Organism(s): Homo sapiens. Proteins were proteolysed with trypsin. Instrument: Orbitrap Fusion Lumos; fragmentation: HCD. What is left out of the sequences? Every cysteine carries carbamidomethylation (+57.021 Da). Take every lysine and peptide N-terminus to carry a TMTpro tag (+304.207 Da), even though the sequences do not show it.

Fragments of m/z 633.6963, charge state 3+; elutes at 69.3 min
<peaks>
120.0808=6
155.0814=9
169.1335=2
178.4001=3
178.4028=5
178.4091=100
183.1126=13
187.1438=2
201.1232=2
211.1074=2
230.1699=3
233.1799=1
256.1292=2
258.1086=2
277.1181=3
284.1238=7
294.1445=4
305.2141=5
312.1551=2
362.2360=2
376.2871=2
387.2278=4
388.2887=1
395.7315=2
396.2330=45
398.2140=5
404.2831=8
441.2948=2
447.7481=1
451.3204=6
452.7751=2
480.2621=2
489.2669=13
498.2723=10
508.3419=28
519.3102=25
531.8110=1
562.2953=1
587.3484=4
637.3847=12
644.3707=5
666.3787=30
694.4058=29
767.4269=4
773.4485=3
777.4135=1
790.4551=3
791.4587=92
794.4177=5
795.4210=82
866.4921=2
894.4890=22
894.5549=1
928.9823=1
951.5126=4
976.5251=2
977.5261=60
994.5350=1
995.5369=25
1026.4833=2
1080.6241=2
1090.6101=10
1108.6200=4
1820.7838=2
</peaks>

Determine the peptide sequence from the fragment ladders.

The precursor appears at m/z 633.6963 with charge 3+; its neutral mass is 1898.067 Da.

y-ion ladder, read starting at the C-terminus, from H2O plus a proton (19.018):
y1 451.3204: +432.3026 = K(+304.21)
y2 508.3419: +57.0215 = G
y3 637.3847: +129.0428 = E
y4 694.4058: +57.0211 = G
y5 791.4587: +97.0529 = P
Beyond the last y ion, up to the whole peptide (MH+): 1107.62 = a gap, left open

Here is the b series, read from the N-terminus and starting from a proton (1.007):
b1 404.2831: +403.2758 = V with the terminal +304.21
b2 519.3102: +115.0271 = D
b3 666.3787: +147.0685 = F
b4 795.4210: +129.0423 = E
b5 894.4890: +99.0680 = V
b6 995.5369: +101.0479 = T
b7 1108.6200: +113.0831 = L/I

The peptide comes out as VDFEVTIPGEGK, calculated mass 1898.065 Da. The ladders do not distinguish L from I.

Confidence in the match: 0.99
Peak assignments:
451.3204  y1
508.3419  y2
637.3847  y3
694.4058  y4
791.4587  y5
396.2330  y5(2+)
452.7751  y6(2+)
404.2831  b1
519.3102  b2
666.3787  b3
795.4210  b4
894.4890  b5
995.5369  b6
1108.6200  b7
773.4485  y5-18
387.2278  y5-18(2+)
777.4135  b4-18
977.5261  b6-18
1090.6101  b7-18
376.2871  a1
767.4269  a4
866.4921  a5
1080.6241  a7
155.0814  int(PG)
183.1126  int(VT-18)
201.1232  int(VT)
277.1181  int(FE)
284.1238  int(PGE)
120.0808  imm F
305.2141  whole tag